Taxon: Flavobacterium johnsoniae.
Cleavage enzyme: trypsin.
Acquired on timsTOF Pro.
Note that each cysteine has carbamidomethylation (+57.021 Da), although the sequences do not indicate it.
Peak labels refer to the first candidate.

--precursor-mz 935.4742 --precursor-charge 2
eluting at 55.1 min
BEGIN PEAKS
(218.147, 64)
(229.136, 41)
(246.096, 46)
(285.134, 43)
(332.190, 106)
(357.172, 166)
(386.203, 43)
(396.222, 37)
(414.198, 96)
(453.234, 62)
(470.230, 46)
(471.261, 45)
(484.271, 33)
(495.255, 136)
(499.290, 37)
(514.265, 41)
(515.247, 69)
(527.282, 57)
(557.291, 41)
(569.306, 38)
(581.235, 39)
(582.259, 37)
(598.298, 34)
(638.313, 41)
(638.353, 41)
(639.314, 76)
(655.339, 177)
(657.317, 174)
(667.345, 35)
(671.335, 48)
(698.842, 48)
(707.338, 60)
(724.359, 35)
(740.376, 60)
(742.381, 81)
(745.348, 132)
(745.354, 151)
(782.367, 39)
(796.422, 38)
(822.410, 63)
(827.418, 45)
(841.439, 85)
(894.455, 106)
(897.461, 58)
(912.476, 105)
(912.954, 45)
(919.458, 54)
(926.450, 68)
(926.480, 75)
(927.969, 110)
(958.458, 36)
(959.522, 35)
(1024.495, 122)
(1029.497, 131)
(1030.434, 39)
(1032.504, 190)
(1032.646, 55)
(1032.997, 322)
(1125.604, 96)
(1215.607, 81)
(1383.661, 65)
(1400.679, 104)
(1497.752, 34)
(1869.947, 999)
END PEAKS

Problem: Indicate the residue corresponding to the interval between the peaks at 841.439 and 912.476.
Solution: Taking the difference yields 71.037, in agreement with alanine (A), residue mass 71.037.

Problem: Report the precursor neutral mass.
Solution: 1868.934 Da, obtained as 2 × (m/z − 1.00728).

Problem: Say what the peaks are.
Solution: 218.15 [y2], 332.19 [y3], 495.26 [y4], 745.35 [y6], 958.46 [y8], 1029.50 [y9], 515.25 [y9(2+)], 1215.61 [y11], 1400.68 [y13], 357.17 [b3], 527.28 [b5], 655.34 [b6], 742.38 [b7], 841.44 [b8], 912.48 [b9], 1125.60 [b11], 1383.66 [y13-17], 453.23 [b4-17], 638.31 [b6-17], 724.36 [b7-18], 894.46 [b9-18], 926.48 [precursor-18(2+)], 386.20 [int LGQS], 414.20 [int NELG]

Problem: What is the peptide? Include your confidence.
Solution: INELGQSVANVSYYNAK (almost certain)

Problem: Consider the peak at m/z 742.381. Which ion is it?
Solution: The annotation at m/z 742.381 is b7, which stands for the first 7 residues (INELGQS), charge 1+.

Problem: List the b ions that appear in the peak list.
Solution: b3, b5, b6, b7, b8, b9 and b11.